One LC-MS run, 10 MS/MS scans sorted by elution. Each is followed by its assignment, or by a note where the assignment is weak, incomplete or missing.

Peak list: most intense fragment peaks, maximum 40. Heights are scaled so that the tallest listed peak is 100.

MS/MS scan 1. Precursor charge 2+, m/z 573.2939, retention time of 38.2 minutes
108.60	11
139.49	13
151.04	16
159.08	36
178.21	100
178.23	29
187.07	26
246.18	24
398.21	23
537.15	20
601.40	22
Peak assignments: 246.18: y2; 601.40: y4; 187.07: b2; 159.08: a2
Match: DADNELK[+114.0429]VK [90%]

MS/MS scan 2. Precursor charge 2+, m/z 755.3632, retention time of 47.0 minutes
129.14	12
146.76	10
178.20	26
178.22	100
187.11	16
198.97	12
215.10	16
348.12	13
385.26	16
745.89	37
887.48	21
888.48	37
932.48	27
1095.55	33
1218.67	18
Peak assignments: 932.48: y7; 1095.55: y8; 215.10: b2; 187.11: a2
Match: DVAEYSEAK[+114.0429]EVR [90%]

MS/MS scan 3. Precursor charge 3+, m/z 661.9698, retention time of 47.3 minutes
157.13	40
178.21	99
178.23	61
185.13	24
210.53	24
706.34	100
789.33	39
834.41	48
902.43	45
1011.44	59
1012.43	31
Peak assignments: 706.34: y7; 1011.44: y10; 789.33: b7; 902.43: b8; 157.13: internal-LA-CO; 185.13: internal-LA
Match: GK[+114.0429]GEDSTLASSMGEATNSK [60%]

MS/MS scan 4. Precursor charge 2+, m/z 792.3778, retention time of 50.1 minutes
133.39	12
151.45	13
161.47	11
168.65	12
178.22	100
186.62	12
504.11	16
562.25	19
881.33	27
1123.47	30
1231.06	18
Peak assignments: 881.33: y7; 1123.47: y8; 562.25: y8²⁺
Match: LSFLK[+114.0429]EDSQSC[+57.0215]R [60%]

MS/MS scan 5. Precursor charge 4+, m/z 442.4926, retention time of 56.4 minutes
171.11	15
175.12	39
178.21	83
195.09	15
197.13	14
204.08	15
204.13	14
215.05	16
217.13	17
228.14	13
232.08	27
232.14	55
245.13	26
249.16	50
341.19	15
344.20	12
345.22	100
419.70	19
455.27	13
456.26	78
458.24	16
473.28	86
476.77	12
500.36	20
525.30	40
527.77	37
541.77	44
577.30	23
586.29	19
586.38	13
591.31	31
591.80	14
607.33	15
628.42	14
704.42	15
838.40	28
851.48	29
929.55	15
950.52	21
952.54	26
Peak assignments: 175.12: y1; 232.14: y2; 345.22: y3; 473.28: y4; 929.55: y8; 232.08: b2; 838.40: b7; 419.70: b7²⁺; 541.77: b9²⁺; 455.27: y4-H2O; 456.26: y4-NH3; 525.30: y9-NH3²⁺; 204.08: a2; 171.11: internal-AV; 195.09: internal-GH; 217.13: internal-PF-CO; 245.13: internal-PF; 344.20: internal-PFV
Match: AC[+57.0215]K[+114.0429]AVGHPFVIQLGR [99%]

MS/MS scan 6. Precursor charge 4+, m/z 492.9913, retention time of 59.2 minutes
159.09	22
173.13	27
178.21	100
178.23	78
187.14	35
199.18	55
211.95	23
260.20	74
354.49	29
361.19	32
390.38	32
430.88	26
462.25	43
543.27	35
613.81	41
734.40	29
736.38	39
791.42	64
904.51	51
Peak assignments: 260.20: y2; 462.25: y4; 791.42: y6; 904.51: y7; 159.09: imm(W)
Match: NWRPYC[+57.0215]GMLSK[+114.0429]SDIK [90%]

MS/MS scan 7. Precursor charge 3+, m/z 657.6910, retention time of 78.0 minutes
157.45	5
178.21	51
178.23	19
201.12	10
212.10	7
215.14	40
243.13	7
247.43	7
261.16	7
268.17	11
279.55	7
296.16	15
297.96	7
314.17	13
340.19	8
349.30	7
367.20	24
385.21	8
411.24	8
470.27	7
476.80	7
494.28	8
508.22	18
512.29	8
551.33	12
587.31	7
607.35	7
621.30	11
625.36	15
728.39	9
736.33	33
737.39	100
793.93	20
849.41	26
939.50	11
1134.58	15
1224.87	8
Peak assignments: 261.16: y2; 508.22: y4; 621.30: y5; 736.33: y6; 849.41: y7; 1134.58: y10; 737.39: y12²⁺; 793.93: y13²⁺; 243.13: b2; 314.17: b3; 385.21: b4; 728.39: y12-H2O²⁺; 296.16: b3-H2O; 367.20: b4-H2O; 215.14: a2; 201.12: internal-LS; 411.24: internal-PK[+114.0429]A; 625.36: internal-PK[+114.0429]ATI
Match: ELAALPK[+114.0429]ATILDLSC[+57.0215]NK [99%]

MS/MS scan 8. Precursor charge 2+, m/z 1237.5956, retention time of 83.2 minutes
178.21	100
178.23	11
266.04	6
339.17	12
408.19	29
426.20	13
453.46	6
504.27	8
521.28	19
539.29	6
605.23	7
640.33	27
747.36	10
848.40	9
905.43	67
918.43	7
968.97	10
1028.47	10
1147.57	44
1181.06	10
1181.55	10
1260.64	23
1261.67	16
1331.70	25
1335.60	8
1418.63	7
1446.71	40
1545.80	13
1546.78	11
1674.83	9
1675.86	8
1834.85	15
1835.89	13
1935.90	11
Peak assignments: 504.27: y4; 747.36: y6; 848.40: y7; 905.43: y8; 1147.57: y9; 1260.64: y10; 1331.70: y11; 1446.71: y12; 1545.80: y13; 1674.83: y14; 1834.85: y15; 1935.90: y16; 339.17: b3; 426.20: b4; 539.29: b5; 640.33: b6; 1028.47: b9; 408.19: b4-H2O; 521.28: b5-H2O
Match: [-17.0265]-QVQSLTC[+57.0215]EVDALK[+114.0429]GTNESLER [99%]

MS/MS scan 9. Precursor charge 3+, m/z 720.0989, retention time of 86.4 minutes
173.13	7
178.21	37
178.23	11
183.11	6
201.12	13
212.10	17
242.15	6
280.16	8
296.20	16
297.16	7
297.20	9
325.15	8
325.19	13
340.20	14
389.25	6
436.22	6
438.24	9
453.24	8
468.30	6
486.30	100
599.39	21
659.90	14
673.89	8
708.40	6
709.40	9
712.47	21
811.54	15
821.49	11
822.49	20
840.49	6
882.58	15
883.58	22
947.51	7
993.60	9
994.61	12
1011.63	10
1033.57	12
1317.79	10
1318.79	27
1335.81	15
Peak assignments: 389.25: y2; 1318.79: y10; 659.90: y10²⁺; 840.49: b7; 709.40: b6-H2O; 822.49: b7-H2O
Match: LTLQDRITKSLLHLHK[+114.0429]K [35%] or LTLQDRITKSLLHLHKK[+114.0429] [20%]
The site of the modification is ambiguous.

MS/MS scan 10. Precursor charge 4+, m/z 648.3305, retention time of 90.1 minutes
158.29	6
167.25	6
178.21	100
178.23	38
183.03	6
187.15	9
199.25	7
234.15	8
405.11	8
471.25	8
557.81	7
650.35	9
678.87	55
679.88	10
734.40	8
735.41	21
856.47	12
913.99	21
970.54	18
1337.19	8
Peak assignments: 234.15: y2; 650.35: y11²⁺; 678.87: y12²⁺; 735.41: y13²⁺; 856.47: y14²⁺; 913.99: y15²⁺; 970.54: y16²⁺; 405.11: internal-DEC[+57.0215]; 471.25: internal-LDK[+114.0429]
Match: FDEC[+57.0215]VLDK[+114.0429]LGWVRPDLGELSK [90%]

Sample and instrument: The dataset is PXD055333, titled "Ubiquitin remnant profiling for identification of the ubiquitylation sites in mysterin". The sample material stems from Homo sapiens. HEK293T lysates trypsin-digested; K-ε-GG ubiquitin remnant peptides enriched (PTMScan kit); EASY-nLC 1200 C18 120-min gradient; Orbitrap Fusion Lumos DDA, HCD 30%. Conditions of this sample: strain: HEK293T; material: cells; genotype: mysterin RING finger and RZ finger mutant (H4014N/H4509A) overexpression; extract: K-ε-GG ubiquitin remnant peptide enrichment. Peptides were generated by digestion with trypsin. Setup: Orbitrap Fusion Lumos, HCD.